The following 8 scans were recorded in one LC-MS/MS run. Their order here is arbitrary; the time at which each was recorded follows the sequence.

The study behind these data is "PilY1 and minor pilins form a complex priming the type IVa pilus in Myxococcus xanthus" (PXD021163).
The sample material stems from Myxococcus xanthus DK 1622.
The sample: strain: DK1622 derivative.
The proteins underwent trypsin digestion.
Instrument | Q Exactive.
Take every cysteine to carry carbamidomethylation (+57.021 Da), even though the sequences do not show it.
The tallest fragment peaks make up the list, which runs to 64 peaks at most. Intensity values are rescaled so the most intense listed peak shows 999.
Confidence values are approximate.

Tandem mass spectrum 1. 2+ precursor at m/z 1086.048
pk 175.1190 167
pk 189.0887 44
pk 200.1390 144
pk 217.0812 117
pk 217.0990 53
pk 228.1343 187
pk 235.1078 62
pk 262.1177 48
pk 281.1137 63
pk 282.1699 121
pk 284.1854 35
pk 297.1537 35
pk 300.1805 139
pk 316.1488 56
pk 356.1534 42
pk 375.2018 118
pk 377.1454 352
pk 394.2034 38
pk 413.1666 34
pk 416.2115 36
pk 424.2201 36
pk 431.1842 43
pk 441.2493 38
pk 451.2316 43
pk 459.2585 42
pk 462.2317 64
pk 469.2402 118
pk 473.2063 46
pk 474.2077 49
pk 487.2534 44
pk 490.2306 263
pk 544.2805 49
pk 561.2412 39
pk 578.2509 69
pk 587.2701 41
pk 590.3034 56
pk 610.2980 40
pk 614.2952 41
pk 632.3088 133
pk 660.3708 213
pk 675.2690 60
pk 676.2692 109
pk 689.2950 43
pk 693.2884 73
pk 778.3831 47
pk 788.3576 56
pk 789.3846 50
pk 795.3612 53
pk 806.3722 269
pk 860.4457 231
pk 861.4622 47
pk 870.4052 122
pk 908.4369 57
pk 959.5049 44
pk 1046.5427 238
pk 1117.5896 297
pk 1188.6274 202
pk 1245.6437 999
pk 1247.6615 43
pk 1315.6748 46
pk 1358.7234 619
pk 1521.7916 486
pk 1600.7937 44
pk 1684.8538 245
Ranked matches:
  ATGGSLYYLGAASVAEGSELVR	99%
Explained peaks: 1245.6437 y13, 1358.7234 y14, 1521.7916 y15, 1117.5896 y11, 1684.8538 y16, 1046.5427 y10, 860.4457 y8, 660.3708 y6, 1188.6274 y12, 175.1190 y1, 632.3088 b7-H2O, 469.2402 b6-H2O, 217.0812 int(SE), 908.4369 b9-H2O, 795.3612 b8-H2O, 487.2534 b6, 189.0887 int(SE-CO), 959.5049 y9, 356.1534 b5-H2O, 459.2585 a6
Elution time: 56.6 minutes

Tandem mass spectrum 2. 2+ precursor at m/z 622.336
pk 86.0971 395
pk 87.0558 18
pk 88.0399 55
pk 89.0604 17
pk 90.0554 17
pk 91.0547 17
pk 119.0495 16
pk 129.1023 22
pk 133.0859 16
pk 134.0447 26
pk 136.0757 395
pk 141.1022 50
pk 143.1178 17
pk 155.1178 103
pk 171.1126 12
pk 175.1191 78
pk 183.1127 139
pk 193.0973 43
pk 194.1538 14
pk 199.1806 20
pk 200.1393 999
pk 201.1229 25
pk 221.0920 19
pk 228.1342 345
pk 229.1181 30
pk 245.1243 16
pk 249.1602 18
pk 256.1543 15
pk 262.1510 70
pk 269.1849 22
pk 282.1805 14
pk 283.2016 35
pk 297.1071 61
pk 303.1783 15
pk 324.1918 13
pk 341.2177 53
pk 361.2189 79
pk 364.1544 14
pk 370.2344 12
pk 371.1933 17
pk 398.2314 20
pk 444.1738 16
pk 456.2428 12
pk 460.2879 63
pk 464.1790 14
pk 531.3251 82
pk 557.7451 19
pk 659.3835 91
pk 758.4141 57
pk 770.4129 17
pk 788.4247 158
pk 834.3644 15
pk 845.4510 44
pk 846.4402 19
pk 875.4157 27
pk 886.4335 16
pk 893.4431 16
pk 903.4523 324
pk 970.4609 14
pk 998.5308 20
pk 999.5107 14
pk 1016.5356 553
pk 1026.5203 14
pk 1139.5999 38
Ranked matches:
  NILDEQAVVSR	99%
Explained peaks: 200.1393 a2, 1016.5356 y9, 86.0971 Imm-L/I, 228.1342 b2, 903.4523 y8, 788.4247 y7, 659.3835 y6, 531.3251 y5, 361.2189 y3, 175.1191 y1, 262.1510 y2, 460.2879 y4, 88.0399 Imm-D, 341.2177 b3, 229.1181 int(LD), 201.1229 int(LD-CO), 998.5308 y9-H2O, 87.0558 a1, 770.4129 y7-H2O, 143.1178 int(AV-CO), 886.4335 y8-NH3, 245.1243 y2-NH3, 444.1738 int(DEQA), 999.5107 y9-NH3, 324.1918 b3-NH3, 456.2428 b4, 171.1126 int(AV)
Elution time: 30.4 minutes

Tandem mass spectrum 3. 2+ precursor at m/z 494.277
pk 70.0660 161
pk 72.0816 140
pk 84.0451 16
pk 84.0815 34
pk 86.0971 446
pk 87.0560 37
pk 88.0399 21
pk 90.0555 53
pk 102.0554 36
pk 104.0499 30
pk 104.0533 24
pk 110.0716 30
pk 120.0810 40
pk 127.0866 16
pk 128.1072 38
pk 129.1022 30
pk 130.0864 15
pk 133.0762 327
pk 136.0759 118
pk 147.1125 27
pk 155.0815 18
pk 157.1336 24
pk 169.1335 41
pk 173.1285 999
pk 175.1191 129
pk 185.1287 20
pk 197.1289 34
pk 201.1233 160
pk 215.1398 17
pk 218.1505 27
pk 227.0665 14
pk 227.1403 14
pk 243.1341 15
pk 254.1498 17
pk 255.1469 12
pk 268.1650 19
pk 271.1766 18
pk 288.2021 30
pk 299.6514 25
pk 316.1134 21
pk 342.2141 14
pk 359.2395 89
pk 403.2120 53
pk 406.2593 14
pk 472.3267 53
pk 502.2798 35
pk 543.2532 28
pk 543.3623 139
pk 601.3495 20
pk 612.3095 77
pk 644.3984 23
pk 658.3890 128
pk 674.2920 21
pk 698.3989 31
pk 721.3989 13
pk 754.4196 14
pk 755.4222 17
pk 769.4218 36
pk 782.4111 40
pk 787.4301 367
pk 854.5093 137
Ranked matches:
  SIEDALAIR	99%
Explained peaks: 173.1285 a2, 86.0971 Imm-L/I, 787.4301 y7, 201.1233 b2, 543.3623 y5, 175.1191 y1, 658.3890 y6, 359.2395 y3, 472.3267 y4, 102.0554 Imm-E, 769.4218 y7-H2O, 288.2021 y2, 157.1336 int(AL-CO), 88.0399 Imm-D, 316.1134 int(EDA), 185.1287 int(AL), 271.1766 y2-NH3, 215.1398 int(IE-CO), 84.0451 Imm-E-H2O, 243.1341 int(IE), 342.2141 y3-NH3
Elution time: 37.1 minutes

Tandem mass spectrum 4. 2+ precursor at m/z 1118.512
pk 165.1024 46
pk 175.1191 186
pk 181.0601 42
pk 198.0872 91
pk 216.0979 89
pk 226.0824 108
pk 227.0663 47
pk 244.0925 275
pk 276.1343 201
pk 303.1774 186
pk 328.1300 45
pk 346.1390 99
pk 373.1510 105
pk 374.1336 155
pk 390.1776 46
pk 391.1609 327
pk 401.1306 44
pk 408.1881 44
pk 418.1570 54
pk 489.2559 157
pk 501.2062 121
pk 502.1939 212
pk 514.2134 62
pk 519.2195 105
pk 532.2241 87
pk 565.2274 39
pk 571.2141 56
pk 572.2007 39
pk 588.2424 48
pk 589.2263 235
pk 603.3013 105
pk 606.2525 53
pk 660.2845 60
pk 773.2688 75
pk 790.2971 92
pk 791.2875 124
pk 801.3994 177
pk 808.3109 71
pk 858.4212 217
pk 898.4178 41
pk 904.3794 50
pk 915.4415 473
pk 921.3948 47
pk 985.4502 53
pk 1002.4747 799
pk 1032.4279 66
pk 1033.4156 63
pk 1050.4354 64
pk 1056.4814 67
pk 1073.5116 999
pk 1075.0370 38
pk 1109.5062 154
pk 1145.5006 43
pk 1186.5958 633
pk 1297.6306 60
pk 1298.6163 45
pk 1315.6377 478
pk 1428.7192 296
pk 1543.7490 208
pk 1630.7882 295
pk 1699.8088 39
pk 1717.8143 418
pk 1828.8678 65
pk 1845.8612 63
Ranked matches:
  QDFQSSDLEIASGGPTNWQR	99%
Explained peaks: 1073.5116 y10, 1002.4747 y9, 1186.5958 y11, 1315.6377 y12, 915.4415 y8, 1717.8143 y16, 391.1609 b3, 1428.7192 y13, 1630.7882 y15, 244.0925 b2, 589.2263 b5-NH3, 858.4212 y7, 502.1939 b4-NH3, 1543.7490 y14, 276.1343 int(FQ), 303.1774 y2, 175.1191 y1, 801.3994 y6, 489.2559 y3, 374.1336 b3-NH3, 1109.5062 parent-H2O++, 791.2875 b7-NH3, 501.2062 b4-H2O, 226.0824 b2-H2O, 373.1510 b3-H2O, 603.3013 y4, 519.2195 b4, 790.2971 b7-H2O, 216.0979 a2, 808.3109 b7, 1056.4814 y10-NH3, 1032.4279 b9-H2O, 1050.4354 b9, 1845.8612 y17, 1033.4156 b9-NH3, 1297.6306 y12-H2O, 418.1570 int(QSSD), 606.2525 b5, 985.4502 y9-NH3, 588.2424 b5-H2O, 227.0663 b2-NH3, 921.3948 b8, 1298.6163 y12-NH3, 1145.5006 b10-H2O, 898.4178 y8-NH3, 1699.8088 y16-H2O
Elution time: 41.3 minutes

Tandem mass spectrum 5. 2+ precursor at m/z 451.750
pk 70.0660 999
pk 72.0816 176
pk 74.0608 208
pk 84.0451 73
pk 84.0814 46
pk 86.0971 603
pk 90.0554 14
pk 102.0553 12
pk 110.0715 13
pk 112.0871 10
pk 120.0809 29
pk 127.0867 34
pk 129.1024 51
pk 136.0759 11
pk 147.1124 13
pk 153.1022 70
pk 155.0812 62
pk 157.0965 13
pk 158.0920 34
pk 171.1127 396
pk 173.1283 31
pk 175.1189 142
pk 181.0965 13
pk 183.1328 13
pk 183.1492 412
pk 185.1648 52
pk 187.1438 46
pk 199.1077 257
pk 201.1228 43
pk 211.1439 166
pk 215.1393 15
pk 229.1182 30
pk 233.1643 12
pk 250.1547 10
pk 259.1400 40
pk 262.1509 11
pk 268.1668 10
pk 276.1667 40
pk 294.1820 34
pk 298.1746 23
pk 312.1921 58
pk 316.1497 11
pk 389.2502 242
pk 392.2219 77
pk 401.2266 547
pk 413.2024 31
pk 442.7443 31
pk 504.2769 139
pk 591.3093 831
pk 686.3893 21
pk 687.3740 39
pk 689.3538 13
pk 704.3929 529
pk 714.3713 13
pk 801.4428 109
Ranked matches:
  TPLSDITR	99%
Explained peaks: 70.0660 Imm-P, 591.3093 y5, 86.0971 Imm-L/I, 401.2266 y7++, 704.3929 y6, 183.1492 int(PL-CO), 171.1127 a2, 199.1077 b2, 389.2502 y3, 74.0608 a1, 211.1439 int(PL), 175.1189 y1, 504.2769 y4, 801.4428 y7, 392.2219 y7-H2O++, 312.1921 b3, 187.1438 int(IT-CO), 201.1228 int(LS), 259.1400 y2-NH3, 276.1667 y2, 294.1820 b3-H2O, 158.0920 y1-NH3, 173.1283 int(LS-CO), 413.2024 int(PLSD), 442.7443 parent-H2O++, 229.1182 int(DI), 298.1746 int(PLS), 686.3893 y6-H2O, 215.1393 int(IT), 181.0965 b2-H2O, 316.1497 int(LSD), 112.0871 Imm-R-NH3
Elution time: 23.2 minutes

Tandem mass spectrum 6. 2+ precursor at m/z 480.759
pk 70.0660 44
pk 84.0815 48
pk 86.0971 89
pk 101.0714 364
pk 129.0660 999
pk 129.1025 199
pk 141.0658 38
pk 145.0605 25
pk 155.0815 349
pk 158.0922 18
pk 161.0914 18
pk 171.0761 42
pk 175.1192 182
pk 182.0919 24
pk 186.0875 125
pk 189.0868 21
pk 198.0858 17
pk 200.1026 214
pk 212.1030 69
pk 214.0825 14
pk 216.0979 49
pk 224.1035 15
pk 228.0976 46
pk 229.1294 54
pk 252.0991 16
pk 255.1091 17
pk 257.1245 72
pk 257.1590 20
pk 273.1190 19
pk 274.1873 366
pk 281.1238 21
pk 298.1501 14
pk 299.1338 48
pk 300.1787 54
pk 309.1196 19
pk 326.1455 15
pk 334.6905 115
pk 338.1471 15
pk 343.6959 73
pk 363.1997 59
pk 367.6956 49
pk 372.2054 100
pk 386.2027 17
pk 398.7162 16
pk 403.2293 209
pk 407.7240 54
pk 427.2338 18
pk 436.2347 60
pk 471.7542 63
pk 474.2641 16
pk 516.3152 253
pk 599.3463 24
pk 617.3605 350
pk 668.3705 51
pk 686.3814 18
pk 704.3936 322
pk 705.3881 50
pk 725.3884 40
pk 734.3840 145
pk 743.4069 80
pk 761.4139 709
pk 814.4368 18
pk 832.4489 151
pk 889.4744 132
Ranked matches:
  AGAGSTLEVR	99%
Explained peaks: 129.0660 b2, 761.4139 y7, 274.1873 y2, 101.0714 a2, 617.3605 y5, 704.3936 y6, 516.3152 y4, 200.1026 b3, 403.2293 y3, 175.1192 y1, 832.4489 y8, 889.4744 y9, 186.0875 int(GAG), 372.2054 y7-H2O++, 86.0971 Imm-L/I, 743.4069 y7-H2O, 343.6959 y6-H2O++, 257.1245 b4, 471.7542 parent-H2O++, 436.2347 y9-H2O++, 300.1787 y5-H2O++, 229.1294 a4, 407.7240 y8-H2O++, 216.0979 int(AGS), 171.0761 int(ST-H2O), 145.0605 int(GS), 182.0919 b3-H2O, 599.3463 y5-H2O, 189.0868 int(ST), 257.1590 y2-NH3, 273.1190 int(GAGS), 686.3814 y6-H2O, 158.0922 y1-NH3, 161.0914 int(ST-CO), 814.4368 y8-H2O, 386.2027 y3-NH3, 198.0858 int(AGS-H2O), 326.1455 b5-H2O
Elution time: 14.1 minutes

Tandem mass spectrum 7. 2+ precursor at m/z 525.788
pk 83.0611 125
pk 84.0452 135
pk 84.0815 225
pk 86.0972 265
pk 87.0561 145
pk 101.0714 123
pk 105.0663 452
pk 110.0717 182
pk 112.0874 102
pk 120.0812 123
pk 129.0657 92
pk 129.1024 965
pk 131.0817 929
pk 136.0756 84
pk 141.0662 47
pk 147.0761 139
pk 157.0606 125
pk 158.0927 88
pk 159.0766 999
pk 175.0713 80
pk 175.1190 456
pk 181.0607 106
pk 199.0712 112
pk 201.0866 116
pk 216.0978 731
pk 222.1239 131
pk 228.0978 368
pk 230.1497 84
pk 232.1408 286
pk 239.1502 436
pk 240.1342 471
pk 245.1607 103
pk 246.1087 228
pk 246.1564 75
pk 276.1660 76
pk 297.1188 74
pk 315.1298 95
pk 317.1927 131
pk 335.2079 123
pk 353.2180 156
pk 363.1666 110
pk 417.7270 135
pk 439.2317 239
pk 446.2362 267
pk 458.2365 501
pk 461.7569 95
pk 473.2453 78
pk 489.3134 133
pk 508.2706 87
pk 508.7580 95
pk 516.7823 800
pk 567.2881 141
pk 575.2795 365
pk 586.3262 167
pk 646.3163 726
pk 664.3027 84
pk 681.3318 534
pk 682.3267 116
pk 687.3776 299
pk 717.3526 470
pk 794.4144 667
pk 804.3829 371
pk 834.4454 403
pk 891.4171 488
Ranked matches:
  QKINQYTR	99%
Explained peaks: 516.7823 parent-H2O++, 794.4144 y6, 681.3318 y5, 240.1342 b2-NH3, 175.1190 y1, 239.1502 b2-H2O, 86.0972 Imm-L/I, 439.2317 y3, 84.0815 Imm-K-NH3, 353.2180 b3-NH3, 87.0561 Imm-N, 567.2881 y4, 84.0452 Imm-Q-NH3, 101.0714 a1, 112.0874 Imm-R-NH3, 461.7569 y7++, 158.0927 y1-NH3, 664.3027 y5-NH3, 136.0756 Imm-Y, 276.1660 y2
Probable co-eluting peptide: SQFTKPEGR/2 at m/z 525.27, with 216.0978 b2, 232.1408 y2, 363.1666 b3, 458.2365 y4, 586.3262 y5, 687.3776 y6, 834.4454 y7
Elution time: 6.1 minutes

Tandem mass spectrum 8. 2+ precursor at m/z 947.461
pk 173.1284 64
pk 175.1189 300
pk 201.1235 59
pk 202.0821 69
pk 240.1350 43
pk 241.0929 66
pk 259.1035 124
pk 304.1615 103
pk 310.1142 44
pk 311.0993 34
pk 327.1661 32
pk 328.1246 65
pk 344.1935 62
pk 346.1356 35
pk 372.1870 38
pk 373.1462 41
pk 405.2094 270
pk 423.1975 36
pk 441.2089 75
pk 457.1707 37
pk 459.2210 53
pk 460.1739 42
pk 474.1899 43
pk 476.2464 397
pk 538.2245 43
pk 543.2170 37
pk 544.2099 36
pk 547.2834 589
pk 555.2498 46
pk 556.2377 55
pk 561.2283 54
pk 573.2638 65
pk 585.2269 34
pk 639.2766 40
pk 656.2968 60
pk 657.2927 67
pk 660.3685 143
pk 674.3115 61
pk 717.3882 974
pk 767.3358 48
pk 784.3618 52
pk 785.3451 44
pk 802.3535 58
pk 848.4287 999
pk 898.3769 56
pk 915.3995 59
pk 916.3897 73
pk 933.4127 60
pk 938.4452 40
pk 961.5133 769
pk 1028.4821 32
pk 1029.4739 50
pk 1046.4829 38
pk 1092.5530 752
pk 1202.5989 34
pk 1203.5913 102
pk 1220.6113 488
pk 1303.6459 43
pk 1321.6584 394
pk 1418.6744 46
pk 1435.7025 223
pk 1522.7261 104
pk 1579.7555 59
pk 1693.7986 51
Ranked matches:
  LSGGGSNTQMLMGLAATER	99%
Explained peaks: 848.4287 y8, 717.3882 y7, 961.5133 y9, 1092.5530 y10, 547.2834 y5, 1220.6113 y11, 476.2464 y4, 1321.6584 y12, 175.1189 y1, 405.2094 y3, 1435.7025 y13, 660.3685 y6, 259.1035 int(GSN), 1522.7261 y14, 304.1615 y2, 1203.5913 y11-NH3, 441.2089 b6-H2O, 916.3897 b10-NH3, 202.0821 int(SN), 241.0929 int(GSN-H2O), 573.2638 b7, 173.1284 a2, 344.1935 a5, 674.3115 b8, 933.4127 b10, 656.2968 b8-H2O, 201.1235 b2, 1579.7555 y15, 915.3995 b10-H2O, 556.2377 b7-NH3, 459.2210 b6, 784.3618 b9-H2O, 1693.7986 y17, 1029.4739 b11-NH3, 555.2498 b7-H2O, 1418.6744 b15, 785.3451 b9-NH3, 240.1350 b3-H2O, 1303.6459 y12-H2O, 372.1870 b5, 1202.5989 y11-H2O, 1028.4821 b11-H2O
Elution time: 43.6 minutes